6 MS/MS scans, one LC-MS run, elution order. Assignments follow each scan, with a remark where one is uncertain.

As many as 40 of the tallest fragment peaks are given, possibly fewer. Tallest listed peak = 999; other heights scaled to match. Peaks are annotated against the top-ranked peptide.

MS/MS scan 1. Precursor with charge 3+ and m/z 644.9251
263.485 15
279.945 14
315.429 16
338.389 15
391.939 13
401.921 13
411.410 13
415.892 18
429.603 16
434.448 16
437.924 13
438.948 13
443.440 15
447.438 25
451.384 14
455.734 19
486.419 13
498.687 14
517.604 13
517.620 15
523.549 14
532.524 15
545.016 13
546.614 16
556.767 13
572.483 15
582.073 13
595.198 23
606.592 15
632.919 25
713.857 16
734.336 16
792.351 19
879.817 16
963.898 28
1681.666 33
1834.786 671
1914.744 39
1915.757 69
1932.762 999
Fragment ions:
- 455.734: y8^2+
- 556.767: y10^2+
- 879.817: b16^2+
- 734.336: y14-H3PO4^2+
- 1932.762: parent
Top hit: HDDGTQS[+79.9663]DSENAGAHRR, probability 0.50; else HDDGT[+79.9663]QSDSENAGAHRR, probability 0.35
From protein: Centrosomal protein of 170 kDa (CEP170, Q5SW79)

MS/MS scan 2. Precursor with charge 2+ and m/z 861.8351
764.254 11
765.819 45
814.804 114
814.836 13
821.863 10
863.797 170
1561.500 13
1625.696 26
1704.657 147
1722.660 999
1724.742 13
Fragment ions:
- 1722.660: parent
Top hit: EEREY[+79.9663]EQDQSSSR, probability 0.25; else EEREYEQDQSS[+79.9663]SR, probability 0.10; else EEREYEQDQSSS[+79.9663]R, probability 0.10; else EEREYEQDQS[+79.9663]SSR, probability 0.10

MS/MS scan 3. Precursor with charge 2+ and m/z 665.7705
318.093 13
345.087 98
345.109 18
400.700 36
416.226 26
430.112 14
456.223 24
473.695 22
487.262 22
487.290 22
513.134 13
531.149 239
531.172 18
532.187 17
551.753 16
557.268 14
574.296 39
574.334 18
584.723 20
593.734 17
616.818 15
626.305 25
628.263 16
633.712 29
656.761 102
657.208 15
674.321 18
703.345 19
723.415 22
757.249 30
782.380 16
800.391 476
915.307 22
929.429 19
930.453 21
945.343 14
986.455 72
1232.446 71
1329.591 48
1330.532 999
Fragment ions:
- 416.226: y4
- 487.262: y5
- 574.296: y6
- 703.345: y7
- 800.391: y8
- 400.700: y8^2+
- 929.429: y9
- 986.455: y10
- 345.087: b2
- 531.149: b4
- 757.249: b6
- 915.307: b8
- 557.268: y6-NH3
- 782.380: y8-H2O
- 456.223: y9-H2O^2+
- 513.134: b4-H2O
- 656.761: parent-H2O^2+
- 1330.532: parent
Top hit: TY[+79.9663]GEPESAGPSR, probability 0.99
Modified residues: phosphorylation on Y2
From protein: Emerin (EMD, P50402)

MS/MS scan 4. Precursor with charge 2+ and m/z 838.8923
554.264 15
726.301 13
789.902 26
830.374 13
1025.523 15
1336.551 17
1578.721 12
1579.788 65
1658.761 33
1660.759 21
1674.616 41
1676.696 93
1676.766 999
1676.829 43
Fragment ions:
- 1025.523: y11
- 1336.551: b14
- 554.264: b6-H3PO4
- 789.902: parent-H3PO4^2+
- 830.374: parent-NH3^2+
- 1676.766: parent
Top hit: SRSPGS[+79.9663]PVGEGTGSPPK, probability 0.25; else SRS[+79.9663]PGSPVGEGTGSPPK, probability 0.25; else S[+79.9663]RSPGSPVGEGTGSPPK, probability 0.05

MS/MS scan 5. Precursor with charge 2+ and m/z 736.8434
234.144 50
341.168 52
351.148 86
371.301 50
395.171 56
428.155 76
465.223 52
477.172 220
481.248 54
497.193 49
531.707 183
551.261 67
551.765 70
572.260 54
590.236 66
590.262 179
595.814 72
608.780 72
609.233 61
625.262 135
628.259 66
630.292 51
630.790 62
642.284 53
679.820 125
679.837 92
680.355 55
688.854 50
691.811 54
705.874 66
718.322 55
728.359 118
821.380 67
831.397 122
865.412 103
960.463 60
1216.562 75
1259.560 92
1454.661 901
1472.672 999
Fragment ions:
- 234.144: y2
- 477.172: y3
- 590.262: y4
- 718.322: y5
- 831.397: y6
- 1216.562: y9
- 608.780: y9^2+
- 642.284: b5
- 351.148: y5-NH3^2+
- 497.193: b4-NH3
- 625.262: b5-NH3
- 865.412: b7-H2O
- 1472.672: parent
Top hit: QQEQQLQLY[+79.9663]SK, probability 0.99
Modified residues: phosphorylation on Y9
From protein: Protein FAN (NSMAF, Q92636)

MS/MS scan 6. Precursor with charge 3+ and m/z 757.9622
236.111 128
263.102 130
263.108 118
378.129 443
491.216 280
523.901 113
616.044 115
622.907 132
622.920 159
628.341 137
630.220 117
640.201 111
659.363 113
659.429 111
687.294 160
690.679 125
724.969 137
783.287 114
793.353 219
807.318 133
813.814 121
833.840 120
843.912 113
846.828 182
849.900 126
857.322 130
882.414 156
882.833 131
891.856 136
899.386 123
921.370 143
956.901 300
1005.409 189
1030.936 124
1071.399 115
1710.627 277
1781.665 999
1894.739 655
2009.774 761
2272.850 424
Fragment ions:
- 1710.627: y13
- 1781.665: y14
- 1894.739: y15
- 2009.774: y16
- 1005.409: y16^2+
- 263.102: b2
- 378.129: b3
- 491.216: b4
- 882.833: y14-NH3^2+
Top hit: DFDIAEQNESS[+79.9663]DEES[+79.9663]LRK, probability 0.25; else DFDIAEQNES[+79.9663]SDEES[+79.9663]LRK, probability 0.20; else DFDIAEQNES[+79.9663]S[+79.9663]DEESLRK, probability 0.10

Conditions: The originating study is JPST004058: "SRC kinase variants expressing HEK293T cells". The sample was taken from Homo sapiens. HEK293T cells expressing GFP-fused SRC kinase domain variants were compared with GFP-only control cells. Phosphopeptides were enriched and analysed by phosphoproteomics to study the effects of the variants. Conditions of this sample: strain: HEK293T; material: cell lysate; extract: TiO2 phosphopeptide enrichment. Proteolysis was carried out with trypsin.